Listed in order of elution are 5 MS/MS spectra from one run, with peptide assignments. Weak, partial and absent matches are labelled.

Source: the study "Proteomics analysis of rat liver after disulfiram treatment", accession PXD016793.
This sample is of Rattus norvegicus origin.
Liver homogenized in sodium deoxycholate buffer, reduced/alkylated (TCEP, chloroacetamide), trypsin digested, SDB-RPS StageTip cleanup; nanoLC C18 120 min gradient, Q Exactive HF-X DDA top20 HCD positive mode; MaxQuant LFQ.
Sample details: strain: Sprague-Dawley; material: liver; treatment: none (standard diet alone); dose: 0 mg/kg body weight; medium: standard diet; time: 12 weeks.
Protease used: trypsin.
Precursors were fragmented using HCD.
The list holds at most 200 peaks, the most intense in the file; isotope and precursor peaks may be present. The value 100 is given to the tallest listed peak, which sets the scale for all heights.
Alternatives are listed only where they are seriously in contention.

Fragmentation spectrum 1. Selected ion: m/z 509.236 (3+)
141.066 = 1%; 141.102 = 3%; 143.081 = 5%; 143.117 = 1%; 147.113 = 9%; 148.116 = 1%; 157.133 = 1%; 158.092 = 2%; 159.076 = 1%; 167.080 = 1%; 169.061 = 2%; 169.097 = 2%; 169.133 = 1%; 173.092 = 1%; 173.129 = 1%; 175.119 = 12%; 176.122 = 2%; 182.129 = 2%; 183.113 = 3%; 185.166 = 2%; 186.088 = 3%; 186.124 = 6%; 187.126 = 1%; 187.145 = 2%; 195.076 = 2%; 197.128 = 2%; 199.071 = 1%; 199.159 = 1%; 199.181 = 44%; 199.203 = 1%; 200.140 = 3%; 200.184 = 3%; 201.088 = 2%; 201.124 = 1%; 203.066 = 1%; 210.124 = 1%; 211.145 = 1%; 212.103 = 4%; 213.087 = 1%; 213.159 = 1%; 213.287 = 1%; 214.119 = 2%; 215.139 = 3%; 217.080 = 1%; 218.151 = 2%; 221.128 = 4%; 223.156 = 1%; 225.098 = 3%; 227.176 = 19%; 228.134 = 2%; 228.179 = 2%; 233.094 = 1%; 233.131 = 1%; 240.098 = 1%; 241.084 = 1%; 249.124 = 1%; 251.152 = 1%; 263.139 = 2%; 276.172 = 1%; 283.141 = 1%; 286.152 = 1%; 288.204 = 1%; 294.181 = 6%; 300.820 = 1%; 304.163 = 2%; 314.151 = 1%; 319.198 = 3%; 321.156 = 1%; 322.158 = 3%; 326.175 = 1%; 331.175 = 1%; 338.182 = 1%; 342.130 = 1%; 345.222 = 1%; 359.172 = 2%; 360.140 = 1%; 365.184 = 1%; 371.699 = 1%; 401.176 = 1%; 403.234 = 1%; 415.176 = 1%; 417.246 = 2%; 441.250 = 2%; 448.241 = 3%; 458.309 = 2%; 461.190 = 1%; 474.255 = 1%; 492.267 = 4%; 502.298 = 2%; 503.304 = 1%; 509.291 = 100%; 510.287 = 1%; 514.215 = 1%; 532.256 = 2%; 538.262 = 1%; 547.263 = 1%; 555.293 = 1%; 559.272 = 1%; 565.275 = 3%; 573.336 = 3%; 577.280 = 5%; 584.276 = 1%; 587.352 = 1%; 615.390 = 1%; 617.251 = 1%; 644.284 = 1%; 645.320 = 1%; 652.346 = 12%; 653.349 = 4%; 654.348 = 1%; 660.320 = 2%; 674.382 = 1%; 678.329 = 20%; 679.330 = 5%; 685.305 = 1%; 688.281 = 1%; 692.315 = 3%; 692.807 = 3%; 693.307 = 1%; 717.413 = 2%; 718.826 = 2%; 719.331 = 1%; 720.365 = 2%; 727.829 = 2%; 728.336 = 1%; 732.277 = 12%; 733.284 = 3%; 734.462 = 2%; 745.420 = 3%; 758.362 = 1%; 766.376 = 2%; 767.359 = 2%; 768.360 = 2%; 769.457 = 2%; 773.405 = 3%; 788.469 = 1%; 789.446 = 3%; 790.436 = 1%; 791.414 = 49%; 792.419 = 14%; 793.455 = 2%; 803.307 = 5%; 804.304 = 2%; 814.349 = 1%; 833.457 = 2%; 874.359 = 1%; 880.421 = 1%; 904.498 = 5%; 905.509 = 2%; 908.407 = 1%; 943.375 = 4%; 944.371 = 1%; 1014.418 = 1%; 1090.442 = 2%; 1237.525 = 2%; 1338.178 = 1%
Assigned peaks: 143.081 (b2), 147.113 (y1), 148.116 (y1 iso1), 221.128 (y3++), 249.124 (b5-H2O++), 276.172 (y2-H2O), 294.181 (y2), 441.250 (y3), 538.262 (y4-NH3), 555.293 (y4), 584.276 (y9++), 652.346 (y5), 653.349 (y5 iso1), 654.348 (y5 iso2), 692.315 (y11++), 718.826 (y12-H2O++), 719.331 (y12-H2O++ iso1), 727.829 (y12++), 728.336 (y12++ iso1), 874.359 (b8)
Ranking:
#1 AATDREDDPNFFK | 0.90

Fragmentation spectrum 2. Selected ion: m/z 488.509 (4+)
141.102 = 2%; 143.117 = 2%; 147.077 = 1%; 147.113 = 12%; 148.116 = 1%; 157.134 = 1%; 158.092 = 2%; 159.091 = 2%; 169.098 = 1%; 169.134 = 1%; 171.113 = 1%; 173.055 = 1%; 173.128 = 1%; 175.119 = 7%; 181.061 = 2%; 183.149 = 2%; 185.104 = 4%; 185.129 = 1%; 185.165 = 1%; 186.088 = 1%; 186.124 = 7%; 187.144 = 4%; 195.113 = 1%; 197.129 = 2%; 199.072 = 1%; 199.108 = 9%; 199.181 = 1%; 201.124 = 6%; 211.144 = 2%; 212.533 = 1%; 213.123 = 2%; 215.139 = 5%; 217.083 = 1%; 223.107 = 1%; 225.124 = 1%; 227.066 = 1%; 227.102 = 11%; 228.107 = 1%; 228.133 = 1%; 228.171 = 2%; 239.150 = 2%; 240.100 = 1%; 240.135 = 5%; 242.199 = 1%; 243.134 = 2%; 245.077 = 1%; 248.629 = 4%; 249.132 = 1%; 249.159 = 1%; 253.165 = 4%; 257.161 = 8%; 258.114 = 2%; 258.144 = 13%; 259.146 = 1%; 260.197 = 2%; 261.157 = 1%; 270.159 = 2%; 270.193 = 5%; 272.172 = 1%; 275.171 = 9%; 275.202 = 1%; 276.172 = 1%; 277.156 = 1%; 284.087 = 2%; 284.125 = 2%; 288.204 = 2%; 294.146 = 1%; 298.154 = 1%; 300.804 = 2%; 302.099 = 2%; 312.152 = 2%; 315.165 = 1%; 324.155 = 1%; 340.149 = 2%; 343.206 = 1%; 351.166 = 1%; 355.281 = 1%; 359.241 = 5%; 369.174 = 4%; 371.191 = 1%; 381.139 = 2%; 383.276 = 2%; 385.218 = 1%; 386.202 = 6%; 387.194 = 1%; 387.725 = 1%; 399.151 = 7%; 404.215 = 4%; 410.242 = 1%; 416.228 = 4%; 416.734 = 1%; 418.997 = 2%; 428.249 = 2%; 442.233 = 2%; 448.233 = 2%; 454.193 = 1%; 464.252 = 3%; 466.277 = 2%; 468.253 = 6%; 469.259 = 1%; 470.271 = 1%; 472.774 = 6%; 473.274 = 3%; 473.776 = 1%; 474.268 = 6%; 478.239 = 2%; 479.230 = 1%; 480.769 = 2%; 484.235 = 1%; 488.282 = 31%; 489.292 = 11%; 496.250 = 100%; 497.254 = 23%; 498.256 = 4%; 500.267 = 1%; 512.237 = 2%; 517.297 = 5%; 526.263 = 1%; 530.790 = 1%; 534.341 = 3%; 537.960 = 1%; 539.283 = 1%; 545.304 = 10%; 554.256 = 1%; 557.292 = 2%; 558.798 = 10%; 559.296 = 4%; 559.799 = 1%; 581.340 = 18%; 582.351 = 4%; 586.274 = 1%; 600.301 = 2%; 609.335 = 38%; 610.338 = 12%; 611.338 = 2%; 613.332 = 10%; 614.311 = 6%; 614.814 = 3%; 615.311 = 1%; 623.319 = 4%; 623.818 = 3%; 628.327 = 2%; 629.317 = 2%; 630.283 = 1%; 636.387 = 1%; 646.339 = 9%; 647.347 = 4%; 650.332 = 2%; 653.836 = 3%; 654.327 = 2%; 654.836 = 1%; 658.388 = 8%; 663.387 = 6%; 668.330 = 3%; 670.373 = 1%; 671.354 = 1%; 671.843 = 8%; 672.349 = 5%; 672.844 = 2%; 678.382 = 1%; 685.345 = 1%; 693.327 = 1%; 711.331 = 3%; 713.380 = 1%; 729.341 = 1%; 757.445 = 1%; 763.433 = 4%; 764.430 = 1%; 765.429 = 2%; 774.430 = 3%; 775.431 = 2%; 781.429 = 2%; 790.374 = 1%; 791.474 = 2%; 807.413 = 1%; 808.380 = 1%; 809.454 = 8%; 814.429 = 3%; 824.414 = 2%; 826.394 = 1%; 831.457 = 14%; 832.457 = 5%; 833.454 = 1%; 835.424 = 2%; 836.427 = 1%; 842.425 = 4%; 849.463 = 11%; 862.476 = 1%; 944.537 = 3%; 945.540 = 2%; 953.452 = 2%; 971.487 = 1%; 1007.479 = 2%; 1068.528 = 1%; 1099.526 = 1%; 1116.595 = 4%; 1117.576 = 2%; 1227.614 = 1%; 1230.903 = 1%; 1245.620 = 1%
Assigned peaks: 143.117 (internal LG-CO), 147.113 (y1), 148.116 (y1 iso1), 171.113 (internal LG), 173.055 (internal GD), 183.149 (internal LP-CO), 186.124 (internal GK), 199.072 (a2), 199.108 (internal PE-CO), 211.144 (internal LP), 215.139 (internal EI-CO), 225.124 (internal EI-H2O), 227.066 (b2), 227.102 (internal PE), 228.107 (internal PE iso1), 242.199 (internal LR-CO), 243.134 (internal EI), 248.629 (b4++), 249.132 (b4++ iso1), 257.161 (y2-H2O), 258.144 (y2-NH3), 259.146 (y2-NH3 iso1), 270.193 (internal LR), 275.171 (y2), 276.172 (y2 iso1), 284.087 (internal EGD-H2O), 284.125 (internal PEG), 302.099 (internal EGD), 312.152 (a3), 315.165 (internal GKE), 340.149 (b3), 371.191 (internal IEQ), 383.276 (internal LRL), 385.218 (internal DLR), 386.202 (y3-H2O), 387.725 (y6++), 399.151 (internal PEGD), 404.215 (y3), 416.228 (y7++), 428.249 (internal LGKE), 448.233 (y12+++), 468.253 (a4), 469.259 (a4 iso1), 472.774 (y8++), 473.274 (y8++ iso1), 473.776 (y8++ iso2), 478.239 (b4-H2O), 479.230 (b4-NH3), 496.250 (b4), 497.254 (b4 iso1), 498.256 (b4 iso2), 500.267 (y4-NH3), 512.237 (internal PEGDL), 517.297 (y4), 537.960 (y14+++), 558.798 (y10++), 559.296 (y10++ iso1), 559.799 (y10++ iso2), 581.340 (a5), 609.335 (b5), 610.338 (b5 iso1), 611.338 (b5 iso2), 614.311 (y11-H2O++), 614.814 (y11-H2O++ iso1), 615.311 (y11-H2O++ iso2), 623.319 (y11++), 623.818 (y11++ iso1), 628.327 (y5-H2O), 629.317 (y5-NH3), 646.339 (y5), 647.347 (y5 iso1), 671.843 (y12++), 672.349 (y12++ iso1), 774.430 (y6), 775.431 (y6 iso1), 814.429 (y7-NH3), 831.457 (y7), 832.457 (y7 iso1), 833.454 (y7 iso2), 835.424 (b7), 836.427 (b7 iso1), 944.537 (y8), 945.540 (y8 iso1), 1007.479 (b9), 1116.595 (y10), 1227.614 (y11-H2O), 1245.620 (y11)
Ranking:
#1 [Glu->pyro-Glu]-EDLRLPEGDLGKEIEQK | 0.75
#2 anything else | 0.25

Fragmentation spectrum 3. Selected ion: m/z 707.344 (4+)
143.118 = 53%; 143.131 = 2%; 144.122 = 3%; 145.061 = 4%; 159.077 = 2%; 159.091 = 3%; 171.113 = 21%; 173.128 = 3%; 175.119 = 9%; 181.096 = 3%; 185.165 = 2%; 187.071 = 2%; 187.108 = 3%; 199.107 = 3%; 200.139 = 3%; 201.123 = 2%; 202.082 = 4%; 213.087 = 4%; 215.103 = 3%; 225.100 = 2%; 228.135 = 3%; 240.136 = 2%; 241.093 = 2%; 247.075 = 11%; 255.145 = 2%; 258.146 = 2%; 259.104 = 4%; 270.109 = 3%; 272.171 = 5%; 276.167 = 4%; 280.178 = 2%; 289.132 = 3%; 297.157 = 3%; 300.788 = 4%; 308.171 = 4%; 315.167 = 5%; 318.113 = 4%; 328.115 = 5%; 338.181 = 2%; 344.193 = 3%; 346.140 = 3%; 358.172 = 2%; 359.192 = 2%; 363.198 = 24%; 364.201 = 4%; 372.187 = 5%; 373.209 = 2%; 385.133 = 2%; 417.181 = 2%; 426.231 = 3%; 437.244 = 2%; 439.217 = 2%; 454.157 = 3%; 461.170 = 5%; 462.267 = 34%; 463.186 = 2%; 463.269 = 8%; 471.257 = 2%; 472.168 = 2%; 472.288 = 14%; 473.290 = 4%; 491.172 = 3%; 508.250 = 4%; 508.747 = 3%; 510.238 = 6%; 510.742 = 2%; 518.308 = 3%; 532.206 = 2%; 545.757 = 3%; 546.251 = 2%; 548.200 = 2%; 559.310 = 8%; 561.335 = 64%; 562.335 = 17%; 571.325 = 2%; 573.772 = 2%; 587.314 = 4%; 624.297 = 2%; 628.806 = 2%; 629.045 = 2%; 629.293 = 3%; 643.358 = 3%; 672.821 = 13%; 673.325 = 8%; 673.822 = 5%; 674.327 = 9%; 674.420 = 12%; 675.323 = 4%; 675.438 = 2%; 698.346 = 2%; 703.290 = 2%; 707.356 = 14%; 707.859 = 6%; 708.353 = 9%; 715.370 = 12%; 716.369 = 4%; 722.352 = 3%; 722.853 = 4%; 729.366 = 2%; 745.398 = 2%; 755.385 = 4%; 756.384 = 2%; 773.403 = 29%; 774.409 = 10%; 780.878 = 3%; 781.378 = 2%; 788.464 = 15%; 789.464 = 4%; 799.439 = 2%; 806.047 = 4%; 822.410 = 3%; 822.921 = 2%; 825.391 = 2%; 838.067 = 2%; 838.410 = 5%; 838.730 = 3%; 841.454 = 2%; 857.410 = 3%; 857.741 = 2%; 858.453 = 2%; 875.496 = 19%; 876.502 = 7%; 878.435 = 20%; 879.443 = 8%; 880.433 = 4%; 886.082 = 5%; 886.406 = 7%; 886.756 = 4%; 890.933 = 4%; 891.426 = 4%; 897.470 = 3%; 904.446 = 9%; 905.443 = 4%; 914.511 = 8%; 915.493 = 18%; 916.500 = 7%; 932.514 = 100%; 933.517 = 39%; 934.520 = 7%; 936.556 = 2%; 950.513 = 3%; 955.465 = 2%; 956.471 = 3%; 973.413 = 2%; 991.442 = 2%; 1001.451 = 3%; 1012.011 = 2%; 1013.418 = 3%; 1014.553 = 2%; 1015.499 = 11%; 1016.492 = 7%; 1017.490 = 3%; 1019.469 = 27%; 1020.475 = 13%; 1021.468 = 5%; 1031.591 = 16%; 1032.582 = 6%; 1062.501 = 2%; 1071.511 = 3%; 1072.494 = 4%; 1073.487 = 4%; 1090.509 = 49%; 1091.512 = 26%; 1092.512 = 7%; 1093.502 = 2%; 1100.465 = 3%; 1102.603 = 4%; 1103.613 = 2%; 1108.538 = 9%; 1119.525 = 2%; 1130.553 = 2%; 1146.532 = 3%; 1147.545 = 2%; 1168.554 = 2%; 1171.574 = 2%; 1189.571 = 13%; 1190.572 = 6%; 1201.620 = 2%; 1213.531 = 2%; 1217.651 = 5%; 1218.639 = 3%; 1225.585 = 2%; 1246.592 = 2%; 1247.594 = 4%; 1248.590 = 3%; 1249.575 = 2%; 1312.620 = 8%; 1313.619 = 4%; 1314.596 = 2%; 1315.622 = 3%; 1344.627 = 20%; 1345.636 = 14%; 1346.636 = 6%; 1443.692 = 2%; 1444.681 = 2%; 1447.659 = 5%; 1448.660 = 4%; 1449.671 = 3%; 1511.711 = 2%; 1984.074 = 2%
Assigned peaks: 143.118 (a2), 144.122 (a2 iso1), 171.113 (b2), 175.119 (y1), 228.135 (y4-NH3++), 240.136 (b3-H2O), 255.145 (y2-NH3), 258.146 (b3), 270.109 (internal GPD), 272.171 (y2), 297.157 (b4-H2O), 315.167 (b4), 328.115 (internal PDD), 338.181 (internal HSI), 385.133 (internal GPDD), 472.288 (y4), 473.290 (y4 iso1), 508.250 (y8++), 508.747 (y8++ iso1), 573.772 (y9++), 587.314 (y5), 624.297 (y10++), 672.821 (y11++), 673.325 (y11++ iso1), 673.822 (y11++ iso2), 698.346 (y6-NH3), 715.370 (y6), 716.369 (y6 iso1), 722.352 (y12++), 722.853 (y12++ iso1), 822.410 (y14++), 838.067 (y21+++), 878.435 (y7), 879.443 (y7 iso1), 886.082 (y23+++), 890.933 (y15++), 1015.499 (y8), 1146.532 (y9), 1147.545 (y9 iso1), 1247.594 (y10), 1248.590 (y10 iso1), 1344.627 (y11), 1345.636 (y11 iso1), 1346.636 (y11 iso2), 1443.692 (y12)
Ranking:
#1 AVSGPDDYLQHSIVPTMHYQDSLPR | 0.99

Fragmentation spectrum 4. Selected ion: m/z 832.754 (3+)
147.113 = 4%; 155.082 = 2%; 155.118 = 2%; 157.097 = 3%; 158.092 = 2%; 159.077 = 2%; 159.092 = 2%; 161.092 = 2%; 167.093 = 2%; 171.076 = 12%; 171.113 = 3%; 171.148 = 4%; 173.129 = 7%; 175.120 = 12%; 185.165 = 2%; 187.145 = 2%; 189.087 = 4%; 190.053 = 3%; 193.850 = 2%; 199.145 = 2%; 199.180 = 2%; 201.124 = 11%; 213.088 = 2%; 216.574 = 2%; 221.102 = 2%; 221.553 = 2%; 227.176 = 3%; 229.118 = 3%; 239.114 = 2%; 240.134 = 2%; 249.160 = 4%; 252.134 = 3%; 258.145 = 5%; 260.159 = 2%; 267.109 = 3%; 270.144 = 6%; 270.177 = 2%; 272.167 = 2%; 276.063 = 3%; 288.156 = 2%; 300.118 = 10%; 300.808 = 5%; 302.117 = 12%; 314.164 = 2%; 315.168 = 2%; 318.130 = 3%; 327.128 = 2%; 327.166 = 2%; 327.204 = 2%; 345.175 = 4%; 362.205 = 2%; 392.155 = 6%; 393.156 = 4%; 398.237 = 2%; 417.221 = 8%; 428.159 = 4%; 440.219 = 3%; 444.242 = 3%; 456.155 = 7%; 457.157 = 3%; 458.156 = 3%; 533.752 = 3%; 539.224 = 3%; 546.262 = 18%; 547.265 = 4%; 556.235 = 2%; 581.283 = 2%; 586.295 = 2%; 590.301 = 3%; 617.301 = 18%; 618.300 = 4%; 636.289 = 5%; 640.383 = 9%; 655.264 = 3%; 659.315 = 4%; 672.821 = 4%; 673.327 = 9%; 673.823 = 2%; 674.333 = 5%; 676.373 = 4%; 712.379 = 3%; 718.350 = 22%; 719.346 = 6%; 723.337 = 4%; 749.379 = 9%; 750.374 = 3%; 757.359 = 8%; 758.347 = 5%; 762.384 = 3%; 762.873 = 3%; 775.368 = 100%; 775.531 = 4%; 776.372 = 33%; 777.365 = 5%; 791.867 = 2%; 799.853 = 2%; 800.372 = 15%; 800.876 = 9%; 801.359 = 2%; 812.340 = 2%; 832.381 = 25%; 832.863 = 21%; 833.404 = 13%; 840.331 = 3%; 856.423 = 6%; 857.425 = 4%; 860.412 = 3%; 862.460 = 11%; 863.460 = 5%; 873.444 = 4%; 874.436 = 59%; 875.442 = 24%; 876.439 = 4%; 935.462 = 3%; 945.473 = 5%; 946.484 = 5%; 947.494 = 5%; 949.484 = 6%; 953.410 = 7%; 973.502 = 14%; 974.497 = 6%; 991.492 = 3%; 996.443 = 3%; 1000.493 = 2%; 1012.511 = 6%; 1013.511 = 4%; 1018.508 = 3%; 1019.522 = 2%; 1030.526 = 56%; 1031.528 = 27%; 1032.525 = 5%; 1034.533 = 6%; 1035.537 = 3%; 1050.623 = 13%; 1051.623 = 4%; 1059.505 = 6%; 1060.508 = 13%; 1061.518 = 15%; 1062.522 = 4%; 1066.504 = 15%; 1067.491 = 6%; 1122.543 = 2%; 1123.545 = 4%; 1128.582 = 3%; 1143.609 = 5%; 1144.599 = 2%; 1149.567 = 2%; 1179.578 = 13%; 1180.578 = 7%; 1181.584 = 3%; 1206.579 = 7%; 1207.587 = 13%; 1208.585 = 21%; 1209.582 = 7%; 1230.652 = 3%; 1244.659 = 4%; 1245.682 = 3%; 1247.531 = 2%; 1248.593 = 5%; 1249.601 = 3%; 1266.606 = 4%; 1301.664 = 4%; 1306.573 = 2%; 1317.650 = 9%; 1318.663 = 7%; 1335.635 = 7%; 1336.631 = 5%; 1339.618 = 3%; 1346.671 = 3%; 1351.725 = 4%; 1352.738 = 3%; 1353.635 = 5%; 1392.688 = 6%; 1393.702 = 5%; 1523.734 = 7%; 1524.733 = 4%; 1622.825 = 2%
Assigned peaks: 157.097 (internal GV), 158.092 (y1-NH3), 159.077 (internal GT), 161.092 (a2), 171.076 (b2-H2O), 171.113 (internal IG), 171.148 (internal VV-CO), 173.129 (internal IS-CO), 175.120 (y1), 189.087 (b2), 199.145 (internal VV), 199.180 (internal LL-CO), 201.124 (internal IS), 227.176 (internal LL), 240.134 (internal SIG-H2O), 258.145 (internal SIG), 270.144 (internal ISS-H2O), 288.156 (internal ISS), 300.118 (b3-H2O), 318.130 (b3), 345.175 (internal SSIG), 417.221 (y3), 533.752 (b9++), 546.262 (y4), 547.265 (y4 iso1), 581.283 (b10-H2O++), 590.301 (b10++), 617.301 (y5), 618.300 (y5 iso1), 636.289 (internal PC[Carbamidomethyl]AH[Carbamidomethyl]L), 718.350 (y6), 749.379 (internal PC[Carbamidomethyl]AH[Carbamidomethyl]LL), 757.359 (y7-H2O), 758.347 (y7-NH3), 762.384 (b14++), 775.368 (y7), 776.372 (y7 iso1), 812.340 (a7), 840.331 (b7), 856.423 (y8-H2O), 857.425 (y8-H2O iso1), 874.436 (y8), 875.442 (y8 iso1), 876.439 (y8 iso2), 953.410 (b8), 973.502 (y9), 974.497 (y9 iso1), 1012.511 (y10-H2O), 1013.511 (y10-H2O iso1), 1030.526 (y10), 1031.528 (y10 iso1), 1032.525 (y10 iso2), 1066.504 (b9), 1143.609 (y11), 1179.578 (b10), 1180.578 (b10 iso1), 1181.584 (b10 iso2), 1230.652 (y12), 1248.593 (b11-H2O), 1249.601 (b11-H2O iso1), 1266.606 (b11), 1317.650 (y13), 1318.663 (y13 iso1), 1335.635 (b12-H2O), 1336.631 (b12-H2O iso1), 1353.635 (b12), 1523.734 (b14), 1524.733 (b14 iso1), 1622.825 (b15)
Ranking:
#1 STEPC[Carbamidomethyl]AH[Carbamidomethyl]LLISSIGVVGTAEQNR | 0.70
#2 anything else | 0.30

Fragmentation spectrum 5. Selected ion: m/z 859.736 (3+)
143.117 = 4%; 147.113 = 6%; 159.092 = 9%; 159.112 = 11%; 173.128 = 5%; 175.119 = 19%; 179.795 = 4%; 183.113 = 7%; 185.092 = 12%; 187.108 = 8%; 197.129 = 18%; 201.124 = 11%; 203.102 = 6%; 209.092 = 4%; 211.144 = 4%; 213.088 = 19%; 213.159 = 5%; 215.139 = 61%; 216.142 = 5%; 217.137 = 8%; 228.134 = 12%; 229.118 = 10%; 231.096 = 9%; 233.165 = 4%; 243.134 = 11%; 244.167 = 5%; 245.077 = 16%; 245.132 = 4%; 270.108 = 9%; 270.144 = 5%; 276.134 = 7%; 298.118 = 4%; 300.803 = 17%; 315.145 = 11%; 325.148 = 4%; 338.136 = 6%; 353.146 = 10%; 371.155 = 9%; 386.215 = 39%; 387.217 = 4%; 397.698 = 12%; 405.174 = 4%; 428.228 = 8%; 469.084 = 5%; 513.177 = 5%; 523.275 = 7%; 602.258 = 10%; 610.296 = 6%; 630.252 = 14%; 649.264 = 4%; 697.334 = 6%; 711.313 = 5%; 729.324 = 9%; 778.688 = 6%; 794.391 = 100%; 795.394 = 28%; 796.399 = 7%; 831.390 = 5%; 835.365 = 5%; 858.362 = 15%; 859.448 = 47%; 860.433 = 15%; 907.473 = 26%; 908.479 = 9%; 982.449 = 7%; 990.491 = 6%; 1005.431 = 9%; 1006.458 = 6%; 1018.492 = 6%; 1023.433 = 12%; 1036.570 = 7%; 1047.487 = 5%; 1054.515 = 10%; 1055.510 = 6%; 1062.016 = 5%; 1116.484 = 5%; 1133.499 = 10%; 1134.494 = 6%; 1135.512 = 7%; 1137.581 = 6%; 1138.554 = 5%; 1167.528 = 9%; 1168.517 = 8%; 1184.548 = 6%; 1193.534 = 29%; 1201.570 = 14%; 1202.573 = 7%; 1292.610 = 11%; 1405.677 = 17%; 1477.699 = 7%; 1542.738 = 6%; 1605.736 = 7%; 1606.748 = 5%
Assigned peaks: 175.119 (y1), 215.139 (a2), 216.142 (a2 iso1), 243.134 (b2), 270.108 (internal PDG), 371.155 (internal PDGT), 386.215 (y3), 387.217 (y3 iso1), 397.698 (y7++), 405.174 (internal EFQ), 523.275 (y4), 610.296 (y5), 630.252 (internal PDGTC[Carbamidomethyl]V), 697.334 (y6), 778.688 (y20+++), 794.391 (y7), 795.394 (y7 iso1), 796.399 (y7 iso2), 907.473 (y8), 908.479 (y8 iso1), 982.449 (y16++), 1054.515 (y9), 1055.510 (y9 iso1), 1135.512 (b20-H2O++), 1137.581 (y10-CH4SO), 1167.528 (y20++), 1184.548 (y10-NH3), 1201.570 (y10), 1202.573 (y10 iso1), 1605.736 (y13), 1606.748 (y13 iso1)
Ranking:
#1 ELPDGTC[Carbamidomethyl]VVEFQFM[Oxidation]LPSSHPNR via the M+1 peak | 0.99